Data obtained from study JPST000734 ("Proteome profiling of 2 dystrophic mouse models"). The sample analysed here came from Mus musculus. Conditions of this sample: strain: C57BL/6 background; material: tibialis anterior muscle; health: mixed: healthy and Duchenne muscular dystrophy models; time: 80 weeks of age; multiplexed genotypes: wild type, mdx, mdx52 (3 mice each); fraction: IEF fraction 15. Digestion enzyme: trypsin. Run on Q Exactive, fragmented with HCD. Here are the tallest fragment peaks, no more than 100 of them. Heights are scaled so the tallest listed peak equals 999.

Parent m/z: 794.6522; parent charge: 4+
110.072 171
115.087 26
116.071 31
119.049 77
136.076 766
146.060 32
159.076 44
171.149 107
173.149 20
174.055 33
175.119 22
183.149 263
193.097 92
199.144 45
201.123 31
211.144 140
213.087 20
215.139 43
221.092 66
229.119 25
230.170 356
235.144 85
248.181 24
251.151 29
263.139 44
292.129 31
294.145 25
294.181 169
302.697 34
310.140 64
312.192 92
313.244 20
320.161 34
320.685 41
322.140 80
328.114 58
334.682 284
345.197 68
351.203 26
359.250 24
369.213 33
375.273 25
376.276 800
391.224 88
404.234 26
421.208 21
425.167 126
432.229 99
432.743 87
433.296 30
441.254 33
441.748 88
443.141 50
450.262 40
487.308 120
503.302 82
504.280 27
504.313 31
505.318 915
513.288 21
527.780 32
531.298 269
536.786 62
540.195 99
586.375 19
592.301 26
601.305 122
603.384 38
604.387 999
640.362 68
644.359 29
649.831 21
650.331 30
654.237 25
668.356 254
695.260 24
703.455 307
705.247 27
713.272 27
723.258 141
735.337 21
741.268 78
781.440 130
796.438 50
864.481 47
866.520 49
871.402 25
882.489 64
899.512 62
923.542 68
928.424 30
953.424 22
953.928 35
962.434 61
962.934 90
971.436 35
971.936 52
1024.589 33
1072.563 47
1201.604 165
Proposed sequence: [TMT6plex]-DSVHLTW[Trp->Kynurenin]EPPDDDGGSPLTGYVVEK[TMT6plex] [very likely]
Calculated mass: 3174.5763 Da | Explained intensity: 88% | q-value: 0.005 | Protein match: Titin (Ttn, A2ASS6) | Location: 15291-15315 | Measured neutral mass: 3174.580 Da
Interpreted peaks: 376.276 -> y1, 505.318 -> y2, 604.387 -> y3, 302.697 -> y3++, 703.455 -> y4, 866.520 -> y5, 923.542 -> y6, 1024.589 -> y7, 345.197 -> b1, 432.229 -> b2, 531.298 -> b3, 668.356 -> b4, 334.682 -> b4++, 781.440 -> b5, 391.224 -> b5++, 882.489 -> b6, 441.748 -> b6++, 1072.563 -> b7, 536.786 -> b7++, 1201.604 -> b8, 601.305 -> b8++, 649.831 -> b9++, 971.436 -> b16++, 359.250 -> y1-NH3, 487.308 -> y2-H2O, 586.375 -> y3-H2O, 294.181 -> y3-NH3++, 504.280 -> y7-NH3++, 513.288 -> b3-H2O, 864.481 -> b6-H2O, 432.743 -> b6-H2O++, 527.780 -> b7-H2O++, 592.301 -> b8-H2O++, 962.434 -> b16-H2O++, 404.234 -> a2, 503.302 -> a3, 640.362 -> a4, 159.076 -> int TG, 171.149 -> int VV-CO, 183.149 -> int PL-CO, 193.097 -> int GY-CO, 199.144 -> int VV, 201.123 -> int VE-CO, 211.144 -> int PL, 213.087 -> int PD, 215.139 -> int LT, 221.092 -> int GY, 229.119 -> int VE, 235.144 -> int YV-CO, 251.151 -> int HL, 263.139 -> int YV, 292.129 -> int TW[Trp->Kynurenin], 310.140 -> int PPD, 312.192 -> int PLT, 320.161 -> int GYV, 322.140 -> int TGY, 328.114 -> int PDD, 369.213 -> int PLTG, 421.208 -> int TGYV, 425.167 -> int PPDD, 443.141 -> int PDDD, 540.195 -> int PPDDD, 110.072 -> immonium H, 136.076 -> immonium Y, 230.170 -> whole tag, 650.331 -> b9++ isotope, 962.934 -> b16-H2O++ isotope, 971.936 -> b16++ isotope